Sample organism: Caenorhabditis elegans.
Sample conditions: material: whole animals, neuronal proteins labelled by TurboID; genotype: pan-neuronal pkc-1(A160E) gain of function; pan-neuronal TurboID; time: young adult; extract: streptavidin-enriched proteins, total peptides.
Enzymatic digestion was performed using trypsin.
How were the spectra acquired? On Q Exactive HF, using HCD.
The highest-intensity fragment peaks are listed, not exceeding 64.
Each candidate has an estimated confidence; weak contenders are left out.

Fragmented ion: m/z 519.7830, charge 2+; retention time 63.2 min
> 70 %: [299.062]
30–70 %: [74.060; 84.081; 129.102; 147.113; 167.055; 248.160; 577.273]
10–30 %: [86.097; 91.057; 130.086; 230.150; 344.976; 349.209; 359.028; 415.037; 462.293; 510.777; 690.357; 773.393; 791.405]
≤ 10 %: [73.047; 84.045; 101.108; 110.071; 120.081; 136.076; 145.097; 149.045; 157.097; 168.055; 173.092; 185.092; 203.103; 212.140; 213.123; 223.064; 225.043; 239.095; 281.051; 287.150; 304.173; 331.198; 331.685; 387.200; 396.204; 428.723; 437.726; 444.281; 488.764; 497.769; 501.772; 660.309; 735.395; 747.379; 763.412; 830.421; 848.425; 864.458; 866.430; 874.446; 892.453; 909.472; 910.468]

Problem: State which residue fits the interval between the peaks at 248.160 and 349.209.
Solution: The residue matching the gap of 101.049 is threonine (T), residue mass 101.048.

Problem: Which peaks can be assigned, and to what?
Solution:
- 147.113: y1+
- 248.160: y2+
- 349.209: y3+
- 462.293: y4+
- 735.395: y7+
- 304.173: b2+
- 577.273: b5+
- 690.357: b6+
- 791.405: b7+
- 396.204: b7++
- 892.453: b8+
- 129.102: y1-H2O+
- 130.086: y1-NH3+
- 230.150: y2-H2O+
- 331.198: y3-H2O+
- 444.281: y4-H2O+
- 287.150: b2-NH3+
- 773.393: b7-H2O+
- 387.200: b7-H2O++
- 874.446: b8-H2O+
- 437.726: b8-H2O++
- 763.412: a7+
- 864.458: a8+
- 510.777: precursor-H2O++
- 185.092: int. TT-H2O
- 203.103: int. TT
- 74.060: imm. T
- 84.081: imm. K-NH3
- 86.097: imm. L/I
- 101.108: imm. K
- 120.081: imm. F

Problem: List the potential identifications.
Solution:
1) FRTGDITTK 99%

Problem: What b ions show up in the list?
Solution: b2, b5, b6, b7 and b8.

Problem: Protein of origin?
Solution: Propionyl-CoA carboxylase alpha chain, mitochondrial (pcca-1, Q19842), residues 480 to 488.

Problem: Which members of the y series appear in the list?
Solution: y1, y2, y3, y4 and y7.

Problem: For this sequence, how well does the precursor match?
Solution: The theoretical m/z is 519.7826, which gives an error of +0.9 ppm.